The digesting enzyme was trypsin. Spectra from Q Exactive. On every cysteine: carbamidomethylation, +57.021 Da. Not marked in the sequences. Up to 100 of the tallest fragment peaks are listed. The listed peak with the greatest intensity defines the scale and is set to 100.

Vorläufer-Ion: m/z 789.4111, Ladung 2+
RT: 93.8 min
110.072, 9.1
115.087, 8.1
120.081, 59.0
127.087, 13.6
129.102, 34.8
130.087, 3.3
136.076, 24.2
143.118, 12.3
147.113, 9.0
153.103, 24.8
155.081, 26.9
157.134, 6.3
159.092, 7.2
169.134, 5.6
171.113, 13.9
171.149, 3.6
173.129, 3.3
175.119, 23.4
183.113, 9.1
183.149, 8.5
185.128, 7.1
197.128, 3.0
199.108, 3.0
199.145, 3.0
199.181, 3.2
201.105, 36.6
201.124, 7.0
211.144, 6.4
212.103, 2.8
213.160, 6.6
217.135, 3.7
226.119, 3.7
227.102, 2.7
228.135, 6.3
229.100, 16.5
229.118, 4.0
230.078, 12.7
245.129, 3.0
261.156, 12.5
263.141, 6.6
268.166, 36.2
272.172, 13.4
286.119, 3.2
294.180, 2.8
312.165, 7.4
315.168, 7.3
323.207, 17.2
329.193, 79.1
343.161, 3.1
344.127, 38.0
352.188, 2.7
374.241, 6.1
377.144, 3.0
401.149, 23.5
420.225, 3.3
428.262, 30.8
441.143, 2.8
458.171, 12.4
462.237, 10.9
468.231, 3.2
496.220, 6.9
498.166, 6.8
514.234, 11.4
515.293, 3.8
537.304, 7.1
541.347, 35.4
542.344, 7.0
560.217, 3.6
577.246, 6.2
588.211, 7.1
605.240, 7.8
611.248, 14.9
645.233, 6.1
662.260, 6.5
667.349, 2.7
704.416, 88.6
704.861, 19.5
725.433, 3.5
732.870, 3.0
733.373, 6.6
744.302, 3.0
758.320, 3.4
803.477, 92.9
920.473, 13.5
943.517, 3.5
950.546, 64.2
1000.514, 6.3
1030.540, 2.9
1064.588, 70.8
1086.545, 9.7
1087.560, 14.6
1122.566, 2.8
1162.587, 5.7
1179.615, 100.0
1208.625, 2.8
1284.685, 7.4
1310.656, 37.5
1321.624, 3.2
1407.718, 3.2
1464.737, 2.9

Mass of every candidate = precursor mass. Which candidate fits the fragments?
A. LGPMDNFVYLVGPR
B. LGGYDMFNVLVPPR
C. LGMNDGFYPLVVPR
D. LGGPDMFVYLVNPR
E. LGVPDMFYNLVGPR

A, namely LGPMDNFVYLVGPR. Match counts for b and y ions: 17 for A, 7 for B, 6 for C, 7 for D and 9 for E.

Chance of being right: 99%
Peak labels: 120.081 -> imm(F), 127.087 -> int GP-CO, 136.076 -> imm(Y), 143.118 -> a2, 153.103 -> b2-H2O, 155.081 -> int GP, 171.113 -> b2, 175.119 -> y1, 201.105 -> int PM-CO, 213.160 -> int LV, 229.100 -> int PM, 230.078 -> int DN, 263.141 -> int VY, 268.166 -> b3, 272.172 -> y2, 312.165 -> y3-NH3, 329.193 -> y3, 344.127 -> int PMD, 377.144 -> int DNF, 401.149 -> int GPMD, 428.262 -> y4, 458.171 -> int PMDN, 496.220 -> b5-H2O, 514.234 -> b5, 541.347 -> y5, 605.240 -> int PMDNF, 611.248 -> b6-NH3, 704.416 -> y6, 732.870 -> y13²⁺, 758.320 -> b7-NH3, 803.477 -> y7, 950.546 -> y8, 1064.588 -> y9, 1162.587 -> y10-NH3, 1179.615 -> y10, 1310.656 -> y11, 1407.718 -> y12, 1464.737 -> y13